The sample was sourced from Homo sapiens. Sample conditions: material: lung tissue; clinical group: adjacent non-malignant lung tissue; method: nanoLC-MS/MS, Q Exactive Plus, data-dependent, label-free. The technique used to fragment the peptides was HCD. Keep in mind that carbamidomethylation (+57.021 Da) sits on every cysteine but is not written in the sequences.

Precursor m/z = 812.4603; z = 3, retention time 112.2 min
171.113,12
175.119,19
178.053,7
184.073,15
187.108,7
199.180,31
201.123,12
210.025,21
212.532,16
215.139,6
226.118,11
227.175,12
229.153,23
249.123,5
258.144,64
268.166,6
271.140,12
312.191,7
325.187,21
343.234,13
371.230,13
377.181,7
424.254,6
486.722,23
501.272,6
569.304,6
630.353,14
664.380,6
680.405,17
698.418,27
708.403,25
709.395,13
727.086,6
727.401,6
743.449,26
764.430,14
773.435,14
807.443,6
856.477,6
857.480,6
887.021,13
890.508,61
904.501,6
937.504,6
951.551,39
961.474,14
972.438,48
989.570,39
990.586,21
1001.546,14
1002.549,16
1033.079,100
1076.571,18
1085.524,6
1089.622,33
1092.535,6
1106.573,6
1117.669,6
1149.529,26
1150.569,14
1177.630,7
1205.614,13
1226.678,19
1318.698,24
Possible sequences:
  SGLIYEETRGVLKVFLENVIR | 99%
Precursor error: +0.3 ppm | Share of listed intensity explained: 48% | Species: Homo sapiens
Ions assigned: 171.113 is internal GL, 175.119 is y1+, 199.180 is internal LI-CO, 227.175 is internal LI, 258.144 is b3+, 343.234 is a4+, 371.230 is b4+, 630.353 is y5+, 764.430 is b14-H2O++, 773.435 is b14++, 887.021 is y15++, 890.508 is y7+, 951.551 is y16++, 989.570 is y8+, 1033.079 is y17++, 1089.622 is y18++, 1117.669 is y9+, 1205.614 is b11+, 1318.698 is b12+